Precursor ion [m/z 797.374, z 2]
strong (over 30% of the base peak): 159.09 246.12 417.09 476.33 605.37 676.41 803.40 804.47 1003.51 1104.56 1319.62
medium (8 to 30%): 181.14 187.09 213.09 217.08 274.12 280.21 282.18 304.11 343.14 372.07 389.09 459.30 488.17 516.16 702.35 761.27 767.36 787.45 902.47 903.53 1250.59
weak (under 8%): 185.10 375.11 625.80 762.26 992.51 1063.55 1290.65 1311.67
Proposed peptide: TDSWTTVTSMTTPR[Label:13C(6)15N(4)] - 99%
Bond coverage: 8 of 13
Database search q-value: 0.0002
Order taken from the database: T1-D2, S9-T12, P13-R14
Peak labels:
| m/z | ion |
|---|---|
| 159.09 | imm. W |
| 217.08 | b2 |
| 282.18 | y2 |
| 304.11 | b3 |
| 702.35 | y6 |
| 803.40 | y7 |
| 902.47 | y8 |
| 1003.51 | y9 |
| 1104.56 | y10 |
| 1290.65 | y11 |

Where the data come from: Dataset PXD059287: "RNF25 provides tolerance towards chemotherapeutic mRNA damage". The sample was obtained from Homo sapiens. Sample conditions: strain: HAP1; material: cells; dose: 5 µM; time: 4 hours; extract: diGly (ubiquitin remnant) peptide enrichment. The digesting enzyme was trypsin. Setup: Q Exactive Plus, HCD.